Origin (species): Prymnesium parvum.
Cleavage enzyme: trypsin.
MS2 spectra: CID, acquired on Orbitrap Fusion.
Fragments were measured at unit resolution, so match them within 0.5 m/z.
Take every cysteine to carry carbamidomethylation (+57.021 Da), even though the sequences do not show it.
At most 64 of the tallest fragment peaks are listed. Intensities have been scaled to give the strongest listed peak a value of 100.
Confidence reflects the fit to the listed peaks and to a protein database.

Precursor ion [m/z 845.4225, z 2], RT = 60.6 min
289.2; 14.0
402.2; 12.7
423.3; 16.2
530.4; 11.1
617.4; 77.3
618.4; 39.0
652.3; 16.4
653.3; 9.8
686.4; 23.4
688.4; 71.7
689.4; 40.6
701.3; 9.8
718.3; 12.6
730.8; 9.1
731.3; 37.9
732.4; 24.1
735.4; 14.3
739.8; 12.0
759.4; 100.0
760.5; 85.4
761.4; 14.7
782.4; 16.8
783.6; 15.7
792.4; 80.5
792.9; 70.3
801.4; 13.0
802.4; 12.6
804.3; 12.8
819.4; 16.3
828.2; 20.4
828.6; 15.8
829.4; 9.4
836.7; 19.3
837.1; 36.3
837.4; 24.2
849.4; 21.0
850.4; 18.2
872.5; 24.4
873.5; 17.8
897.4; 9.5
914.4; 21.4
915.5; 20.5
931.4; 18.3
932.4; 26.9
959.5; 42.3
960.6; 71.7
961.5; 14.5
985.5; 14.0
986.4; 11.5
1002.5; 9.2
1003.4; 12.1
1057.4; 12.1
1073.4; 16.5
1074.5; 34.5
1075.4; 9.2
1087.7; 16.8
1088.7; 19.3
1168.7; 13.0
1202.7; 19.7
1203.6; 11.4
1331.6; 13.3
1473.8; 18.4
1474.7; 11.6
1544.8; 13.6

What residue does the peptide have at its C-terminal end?
Lysine, i.e. K.

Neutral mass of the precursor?
With 1.00728 as the proton mass, (m/z − 1.00728) × 2 = 1688.830 Da.

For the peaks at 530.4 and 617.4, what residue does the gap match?
The spacing of 87.0 matches serine (S), whose residue mass is 87.0.

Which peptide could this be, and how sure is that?
VMEENQSLAASQLAAK - 0.99

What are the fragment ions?
759.4 is y8; 617.4 is y6; 688.4 is y7; 959.5 is y10; 689.4 is y7 iso1; 618.4 is y6 iso1; 731.3 is b6; 872.5 is y9; 914.4 is b8-NH3; 931.4 is b8; 1087.7 is y11; 1073.4 is b10; 985.5 is b9-NH3; 289.2 is y3; 801.4 is b7-NH3; 402.2 is y4; 530.4 is y5; 1002.5 is b9

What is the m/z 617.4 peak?
The peak at m/z 617.4 belongs to y6, i.e. the last 6 residues (SQLAAK), charge 1+.

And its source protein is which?
RIB43A-like with coiled-coils protein 2 (AB1Y20_023258, A0AB34JCN4), residues 349 to 364.

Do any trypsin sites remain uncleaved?
No missed cleavages.

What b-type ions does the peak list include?
b6, b8, b9 and b10.